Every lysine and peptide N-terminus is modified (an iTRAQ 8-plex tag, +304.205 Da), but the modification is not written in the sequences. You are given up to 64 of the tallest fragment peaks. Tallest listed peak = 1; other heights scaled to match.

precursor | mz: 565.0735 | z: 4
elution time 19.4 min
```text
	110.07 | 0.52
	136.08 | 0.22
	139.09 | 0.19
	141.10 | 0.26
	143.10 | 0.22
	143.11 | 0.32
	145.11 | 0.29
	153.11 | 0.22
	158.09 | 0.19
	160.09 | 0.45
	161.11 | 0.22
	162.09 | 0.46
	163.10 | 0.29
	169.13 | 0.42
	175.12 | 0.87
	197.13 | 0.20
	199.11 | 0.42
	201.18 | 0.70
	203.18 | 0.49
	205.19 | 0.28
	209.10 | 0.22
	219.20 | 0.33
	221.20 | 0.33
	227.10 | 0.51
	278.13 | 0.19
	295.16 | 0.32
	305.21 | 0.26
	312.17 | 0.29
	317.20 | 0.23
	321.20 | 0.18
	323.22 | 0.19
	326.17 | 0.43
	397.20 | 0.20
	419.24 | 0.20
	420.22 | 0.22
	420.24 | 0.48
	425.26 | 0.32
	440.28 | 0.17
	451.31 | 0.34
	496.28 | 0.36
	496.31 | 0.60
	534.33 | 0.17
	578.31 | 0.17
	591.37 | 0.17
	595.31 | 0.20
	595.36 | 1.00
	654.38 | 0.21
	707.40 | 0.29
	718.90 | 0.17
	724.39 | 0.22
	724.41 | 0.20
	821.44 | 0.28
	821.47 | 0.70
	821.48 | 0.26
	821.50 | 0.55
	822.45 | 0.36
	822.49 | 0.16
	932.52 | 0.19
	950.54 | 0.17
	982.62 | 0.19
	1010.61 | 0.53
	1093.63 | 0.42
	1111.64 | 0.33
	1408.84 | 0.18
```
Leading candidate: DTGKTPVEPEVAIHR
Assignment confidence: 0.99
Runners-up: none in contention
Modified residues: only the fixed ones | Calculated mass: 2256.2688 Da | Explained intensity: 37% | Source protein: Ribosomal protein S20 (RPS20, A0ABI7XY48) | Organism: Felis catus | Observed mass: 2256.265 Da
Fragment matches: y1 175.12 | y3 425.26 | y4 496.31 | y5 595.36 | y6 724.41 | y7 821.47 | b1 420.24 | b3 578.31 | b4 1010.61 | b5 1111.64 | b7++ 654.38 | y1-NH3 158.09 | y2-NH3 295.16 | b5-H2O 1093.63 | a4 982.62 | internal PVE 326.17 | H immonium 110.07 | intact tag 305.21

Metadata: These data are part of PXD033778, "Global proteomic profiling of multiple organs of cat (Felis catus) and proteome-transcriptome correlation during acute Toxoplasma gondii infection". Organism(s): Felis catus. Recorded for this sample: time: 7 days post-infection. Proteins were proteolysed with trypsin. Instrument for these spectra: TripleTOF 5600.